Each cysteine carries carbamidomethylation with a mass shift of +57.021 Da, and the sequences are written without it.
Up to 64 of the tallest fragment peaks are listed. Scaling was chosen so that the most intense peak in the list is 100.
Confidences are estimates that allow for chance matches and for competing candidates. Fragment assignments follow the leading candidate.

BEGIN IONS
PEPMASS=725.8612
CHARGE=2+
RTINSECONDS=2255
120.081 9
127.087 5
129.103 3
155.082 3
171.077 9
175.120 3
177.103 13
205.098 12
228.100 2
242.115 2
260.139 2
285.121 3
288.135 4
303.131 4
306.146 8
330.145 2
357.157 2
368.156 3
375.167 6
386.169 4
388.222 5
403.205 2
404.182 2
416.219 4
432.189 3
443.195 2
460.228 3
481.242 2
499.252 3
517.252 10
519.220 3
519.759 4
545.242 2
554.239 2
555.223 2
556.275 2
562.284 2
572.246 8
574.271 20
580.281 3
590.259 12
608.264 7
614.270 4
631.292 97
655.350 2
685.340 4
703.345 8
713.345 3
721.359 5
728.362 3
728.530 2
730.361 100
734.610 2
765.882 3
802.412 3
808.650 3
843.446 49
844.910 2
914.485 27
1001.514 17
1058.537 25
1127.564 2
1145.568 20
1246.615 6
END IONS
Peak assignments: 120.081 = imm(F), 175.120 = y1, 177.103 = a2, 205.098 = b2, 288.135 = b3-18, 303.131 = int. SGSA, 306.146 = b3, 375.167 = b4-18, 403.205 = y5, 432.189 = b5-18, 460.228 = y6, 517.252 = y7, 519.220 = b6-18, 574.271 = y8, 590.259 = b7-18, 608.264 = b7, 614.270 = y9-17, 631.292 = y9, 703.345 = b8-18, 721.359 = b8, 730.361 = y10, 802.412 = b9-18, 843.446 = y11, 914.485 = y12, 1001.514 = y13, 1058.537 = y14, 1127.564 = y15-18, 1145.568 = y15, 1246.615 = y16
Rank 1: GFTSGSAIVGGGGGGGGR - 0.99
Mass error: +8.1 ppm
Cleavages seen: 13 of 17
Observed mass: 1449.708 Da
Order not fixed by the main ion series: G1-F2

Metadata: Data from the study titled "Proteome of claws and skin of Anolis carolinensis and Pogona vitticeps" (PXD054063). Species listed for the study: Anolis carolinensis and Pogona vitticeps. Sample conditions: material: back skin. Protease for the digest: trypsin. Which instrument and fragmentation? Orbitrap Exploris 480 and HCD.